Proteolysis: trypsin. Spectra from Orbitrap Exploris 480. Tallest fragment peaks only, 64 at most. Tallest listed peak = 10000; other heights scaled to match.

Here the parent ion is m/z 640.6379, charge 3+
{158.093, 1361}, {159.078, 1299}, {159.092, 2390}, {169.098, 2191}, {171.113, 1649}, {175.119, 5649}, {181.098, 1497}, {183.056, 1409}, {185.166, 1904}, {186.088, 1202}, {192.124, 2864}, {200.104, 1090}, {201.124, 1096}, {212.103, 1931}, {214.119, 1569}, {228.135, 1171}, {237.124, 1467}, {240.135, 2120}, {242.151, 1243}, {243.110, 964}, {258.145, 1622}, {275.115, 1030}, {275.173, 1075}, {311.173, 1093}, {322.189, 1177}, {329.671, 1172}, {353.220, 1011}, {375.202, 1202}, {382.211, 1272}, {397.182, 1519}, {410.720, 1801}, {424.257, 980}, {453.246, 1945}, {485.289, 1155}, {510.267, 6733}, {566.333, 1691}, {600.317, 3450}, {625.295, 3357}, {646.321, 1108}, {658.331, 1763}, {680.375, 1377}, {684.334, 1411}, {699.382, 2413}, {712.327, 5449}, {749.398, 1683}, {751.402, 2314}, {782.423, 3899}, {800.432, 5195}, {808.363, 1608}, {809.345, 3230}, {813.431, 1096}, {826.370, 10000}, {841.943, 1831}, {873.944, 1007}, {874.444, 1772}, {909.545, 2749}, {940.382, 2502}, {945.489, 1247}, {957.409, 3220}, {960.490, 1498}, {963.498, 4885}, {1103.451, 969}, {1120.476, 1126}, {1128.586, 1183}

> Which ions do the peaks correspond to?
- y1, 175.119
- y2, 322.189
- y4, 510.267
- y5, 625.295
- y6, 712.327
- y7, 826.370
- y8, 957.409
- y9, 1120.476
- b4, 485.289
- b5, 600.317
- b6, 699.382
- b7, 800.432
- b8, 963.498
- y1-NH3, 158.093
- y7-H2O, 808.363
- y7-NH3, 809.345
- y8-NH3, 940.382
- y9-NH3, 1103.451
- b2-NH3, 169.098
- b7-H2O, 782.423
- b8-H2O, 945.489
- internal-VT, 201.124
- Imm-W, 159.092

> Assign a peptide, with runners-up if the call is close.
KGWIDVTYMNSDSTFR (confident)

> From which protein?
Plastid lipid-associated protein/fibrillin conserved domain-containing protein (CHLRE_03g176350v5, A0A2K3DXF5), residues 247 to 262.

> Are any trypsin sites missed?
Cleavage was missed after K1, for a total of 1.